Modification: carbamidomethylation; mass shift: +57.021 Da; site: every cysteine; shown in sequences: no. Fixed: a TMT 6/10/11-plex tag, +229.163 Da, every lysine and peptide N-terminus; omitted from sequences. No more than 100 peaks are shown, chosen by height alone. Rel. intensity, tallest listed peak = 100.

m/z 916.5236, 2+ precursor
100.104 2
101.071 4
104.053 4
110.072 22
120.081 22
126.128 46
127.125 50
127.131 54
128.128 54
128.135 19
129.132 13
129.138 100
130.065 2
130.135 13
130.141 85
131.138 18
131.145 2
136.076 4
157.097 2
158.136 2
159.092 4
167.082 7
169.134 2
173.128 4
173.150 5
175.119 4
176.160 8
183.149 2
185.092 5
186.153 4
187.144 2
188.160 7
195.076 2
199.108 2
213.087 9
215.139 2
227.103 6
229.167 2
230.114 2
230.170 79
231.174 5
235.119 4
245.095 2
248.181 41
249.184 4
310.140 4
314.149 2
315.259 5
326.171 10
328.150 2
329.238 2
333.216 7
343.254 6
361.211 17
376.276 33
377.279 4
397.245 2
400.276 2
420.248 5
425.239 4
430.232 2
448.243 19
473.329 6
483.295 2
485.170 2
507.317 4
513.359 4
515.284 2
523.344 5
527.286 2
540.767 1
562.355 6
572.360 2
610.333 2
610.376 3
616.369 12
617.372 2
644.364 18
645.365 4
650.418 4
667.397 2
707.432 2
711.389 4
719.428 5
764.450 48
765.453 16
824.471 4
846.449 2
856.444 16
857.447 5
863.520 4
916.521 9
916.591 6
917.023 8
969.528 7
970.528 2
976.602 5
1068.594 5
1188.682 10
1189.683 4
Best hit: MSPVPDLVPGSFK
Confidence in the match: 99%
Mods: only the fixed ones
Formula: C79[13C]8H140N16[15N]2O22S
Theoretical neutral mass: 1831.0319 Da
Explained intensity: 78%
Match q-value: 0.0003
Residues whose order the peaks leave open: P3-V4, P5-D6
Peak assignments: {"104.053": "immonium M", "120.081": "immonium F", "126.128": "tag reporter", "127.125": "tag reporter", "127.131": "tag reporter", "128.128": "tag reporter", "128.135": "tag reporter", "129.132": "tag reporter", "129.138": "tag reporter", "130.135": "tag reporter", "130.141": "tag reporter", "131.138": "tag reporter", "131.145": "tag reporter", "230.170": "whole tag", "231.174": "whole tag iso1", "326.171": "internal-PDL", "333.216": "a1", "361.211": "b1", "376.276": "y1", "377.279": "y1 iso1", "420.248": "a2", "425.239": "internal-VPDL", "430.232": "b2-18", "448.243": "b2", "523.344": "y2", "527.286": "b3-18", "610.376": "y3", "616.369": "a4", "617.372": "a4 iso1", "644.364": "b4", "645.365": "b4 iso1", "667.397": "y4", "764.450": "y5", "765.453": "y5 iso1", "856.444": "b6", "857.447": "b6 iso1", "863.520": "y6", "916.521": "parent^2", "917.023": "parent^2 iso1", "969.528": "b7", "970.528": "b7 iso1", "976.602": "y7", "1068.594": "b8", "1188.682": "y9", "1189.683": "y9 iso1"}

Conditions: Sample source (organism): Mus musculus. The sample: strain: C57BL/6J; material: heart left ventricle. Proteolytic enzyme: trypsin. How were the spectra acquired? On Q Exactive, using HCD.